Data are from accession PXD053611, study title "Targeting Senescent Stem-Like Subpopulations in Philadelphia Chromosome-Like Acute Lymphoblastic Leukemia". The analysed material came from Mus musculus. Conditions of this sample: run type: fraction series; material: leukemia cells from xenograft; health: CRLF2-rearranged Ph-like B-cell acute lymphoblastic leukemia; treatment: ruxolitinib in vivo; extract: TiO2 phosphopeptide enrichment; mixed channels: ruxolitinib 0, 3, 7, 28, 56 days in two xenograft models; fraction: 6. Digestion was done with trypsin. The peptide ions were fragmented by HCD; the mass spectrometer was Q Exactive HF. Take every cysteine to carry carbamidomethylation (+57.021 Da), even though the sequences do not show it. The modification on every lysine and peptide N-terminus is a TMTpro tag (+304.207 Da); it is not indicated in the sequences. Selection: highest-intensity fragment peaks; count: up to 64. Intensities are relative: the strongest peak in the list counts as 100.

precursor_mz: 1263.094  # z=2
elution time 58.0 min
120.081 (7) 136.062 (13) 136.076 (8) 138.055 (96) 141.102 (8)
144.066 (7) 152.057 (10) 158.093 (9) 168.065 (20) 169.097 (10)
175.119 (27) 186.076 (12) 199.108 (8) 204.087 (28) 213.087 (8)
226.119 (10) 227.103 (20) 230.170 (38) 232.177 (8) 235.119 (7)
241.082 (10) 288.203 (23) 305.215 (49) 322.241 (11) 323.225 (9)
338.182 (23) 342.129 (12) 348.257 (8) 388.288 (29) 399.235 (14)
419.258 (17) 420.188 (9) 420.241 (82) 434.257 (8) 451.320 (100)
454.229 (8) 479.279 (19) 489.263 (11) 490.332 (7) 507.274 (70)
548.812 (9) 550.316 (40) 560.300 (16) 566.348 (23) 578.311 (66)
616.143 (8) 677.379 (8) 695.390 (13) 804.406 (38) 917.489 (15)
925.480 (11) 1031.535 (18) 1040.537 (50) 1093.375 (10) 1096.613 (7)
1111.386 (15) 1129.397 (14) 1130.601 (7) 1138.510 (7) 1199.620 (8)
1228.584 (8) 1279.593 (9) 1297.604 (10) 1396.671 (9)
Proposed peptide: DSAPELNVS[Phospho]SSETEEDK
Conf.: 75%
Competing matches: DSAPELNVSSS[Phospho]ETEEDK (10%); DSAPELNVSS[Phospho]SETEEDK (10%)
Protein: Ubiquitin carboxyl-terminal hydrolase 48 (Usp48, Q3V0C5) | Precursor neutral mass: 2524.173 Da
Identified fragments under the best match:
141.102: int AP-CO
169.097: int AP
199.108: int PE-CO
227.103: int PE
305.215: tag ion
420.241: b(1)
451.320: y(1)
454.229: int PELN
479.279: a(2)
489.263: b(2)-H2O
507.274: b(2)
550.316: a(3)
560.300: b(3)-H2O
566.348: y(2)
578.311: b(3)
677.379: y(3)-H2O
695.390: y(3)
804.406: b(5)
917.489: b(6)
925.480: y(5)
1031.535: b(7)
1130.601: b(8)
1199.620: b(9)-H3PO4
1228.584: y(8)
1279.593: b(9)-H2O
1297.604: b(9)
1396.671: y(10)-H3PO4